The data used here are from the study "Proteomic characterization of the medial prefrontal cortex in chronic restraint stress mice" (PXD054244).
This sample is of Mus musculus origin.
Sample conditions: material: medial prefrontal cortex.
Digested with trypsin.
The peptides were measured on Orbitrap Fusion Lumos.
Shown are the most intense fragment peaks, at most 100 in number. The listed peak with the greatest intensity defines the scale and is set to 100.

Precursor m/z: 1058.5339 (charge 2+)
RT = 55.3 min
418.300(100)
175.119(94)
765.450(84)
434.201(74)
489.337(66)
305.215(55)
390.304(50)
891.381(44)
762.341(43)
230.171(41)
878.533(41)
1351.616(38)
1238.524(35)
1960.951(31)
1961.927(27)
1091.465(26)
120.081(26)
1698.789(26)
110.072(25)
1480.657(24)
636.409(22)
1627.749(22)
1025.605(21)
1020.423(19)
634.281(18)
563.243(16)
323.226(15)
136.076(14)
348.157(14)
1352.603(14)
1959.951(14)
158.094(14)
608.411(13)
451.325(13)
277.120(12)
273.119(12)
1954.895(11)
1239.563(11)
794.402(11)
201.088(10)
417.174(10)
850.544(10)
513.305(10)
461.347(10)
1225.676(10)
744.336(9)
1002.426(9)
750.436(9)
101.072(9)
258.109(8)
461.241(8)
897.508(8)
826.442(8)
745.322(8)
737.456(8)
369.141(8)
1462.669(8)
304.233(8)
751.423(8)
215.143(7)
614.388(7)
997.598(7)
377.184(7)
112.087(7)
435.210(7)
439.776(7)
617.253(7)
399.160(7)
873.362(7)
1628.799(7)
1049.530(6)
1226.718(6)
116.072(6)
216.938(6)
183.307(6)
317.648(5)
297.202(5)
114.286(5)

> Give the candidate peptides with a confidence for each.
{"(+304.21)-LAFELFAEEQAEGSDR": 0.99}

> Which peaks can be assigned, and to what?
418.30 (b1); 175.12 (y1); 765.45 (b4); 434.20 (y4); 489.34 (b2); 305.22 (intact tag); 390.30 (a1); 891.38 (y8); 762.34 (y7); 878.53 (b5); 1351.62 (y12); 1238.52 (y11); 1091.47 (y10); 120.08 (imm(F)); 1480.66 (y13); 636.41 (b3); 1025.61 (b6); 1020.42 (y9); 634.28 (y6); 563.24 (y5); 348.16 (AFE internal); 158.09 (y1-NH3); 608.41 (a3); 277.12 (FE internal); 273.12 (y2-NH3); 201.09 (AE internal); 417.17 (y4-NH3); 850.54 (a5); 461.35 (a2); 1225.68 (b8); 744.34 (y7-H2O); 1002.43 (y9-H2O); 101.07 (imm(Q)); 258.11 (EQ internal); 461.24 (AFEL internal); 745.32 (y7-NH3); 737.46 (a4); 377.18 (y3); 112.09 (imm(R-NH3)); 617.25 (y6-NH3); 873.36 (y8-H2O); 1049.53 (prec-H2O²⁺)

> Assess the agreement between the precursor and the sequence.
Calc. m/z 1058.5295, error +4.1 ppm.

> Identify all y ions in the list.
y1, y3, y4, y5, y6, y7, y8, y9, y10, y11, y12 and y13.

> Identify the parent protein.
Lysophospholipid acyltransferase LPCAT4 (Lpcat4, Q6NVG1), residues 411 to 426.